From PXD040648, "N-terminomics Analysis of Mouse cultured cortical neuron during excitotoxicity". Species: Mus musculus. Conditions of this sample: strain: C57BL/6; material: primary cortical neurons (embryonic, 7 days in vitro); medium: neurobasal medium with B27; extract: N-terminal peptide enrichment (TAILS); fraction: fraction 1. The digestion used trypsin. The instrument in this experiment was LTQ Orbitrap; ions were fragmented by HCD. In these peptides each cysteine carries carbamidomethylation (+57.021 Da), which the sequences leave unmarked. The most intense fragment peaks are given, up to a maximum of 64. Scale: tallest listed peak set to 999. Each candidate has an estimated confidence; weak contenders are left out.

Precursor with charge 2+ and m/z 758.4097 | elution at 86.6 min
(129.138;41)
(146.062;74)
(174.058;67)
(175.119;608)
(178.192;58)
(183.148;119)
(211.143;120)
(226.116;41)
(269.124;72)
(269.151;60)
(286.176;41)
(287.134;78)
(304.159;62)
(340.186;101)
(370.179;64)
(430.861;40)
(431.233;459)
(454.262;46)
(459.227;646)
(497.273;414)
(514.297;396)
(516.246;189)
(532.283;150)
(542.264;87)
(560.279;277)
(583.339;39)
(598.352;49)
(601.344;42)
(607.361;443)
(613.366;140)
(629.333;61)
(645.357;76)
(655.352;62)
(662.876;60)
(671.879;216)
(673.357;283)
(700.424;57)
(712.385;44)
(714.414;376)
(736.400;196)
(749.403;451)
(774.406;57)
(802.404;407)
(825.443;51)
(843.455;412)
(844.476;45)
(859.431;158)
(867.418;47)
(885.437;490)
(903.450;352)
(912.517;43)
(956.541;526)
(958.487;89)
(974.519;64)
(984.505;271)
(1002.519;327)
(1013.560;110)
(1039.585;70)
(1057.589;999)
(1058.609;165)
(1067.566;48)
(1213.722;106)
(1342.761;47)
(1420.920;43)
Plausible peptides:
  MEK(+70.04)TLETVPLER (0.85)
PTMs: butyrylation on K3; Formula: C66H114N16O22S; Calculated mass: 1514.8014 Da; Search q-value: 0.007; From protein: Heterogeneous nuclear ribonucleoproteins A2/B1 (Hnrnpa2b1, O88569)
Annotation:
| m/z | ion |
|---|---|
| 175.12 | y1 |
| 183.15 | internal-PL-CO |
| 211.14 | internal-PL |
| 287.13 | y2-NH3 |
| 304.16 | y2 |
| 340.19 | internal-PLE |
| 431.23 | a3 |
| 459.23 | b3 |
| 497.27 | y4-NH3 |
| 514.30 | y4 |
| 532.28 | a4 |
| 542.26 | b4-H2O |
| 560.28 | b4 |
| 613.37 | y5 |
| 655.35 | b5-H2O |
| 673.36 | b5 |
| 714.41 | y6 |
| 749.40 | precursor-H2O++ |
| 774.41 | a6 |
| 802.40 | b6 |
| 825.44 | y7-H2O |
| 843.46 | y7 |
| 885.44 | b7-H2O |
| 903.45 | b7 |
| 956.54 | y8 |
| 974.52 | a8 |
| 984.51 | b8-H2O |
| 1002.52 | b8 |
| 1039.59 | y9-H2O |
| 1057.59 | y9 |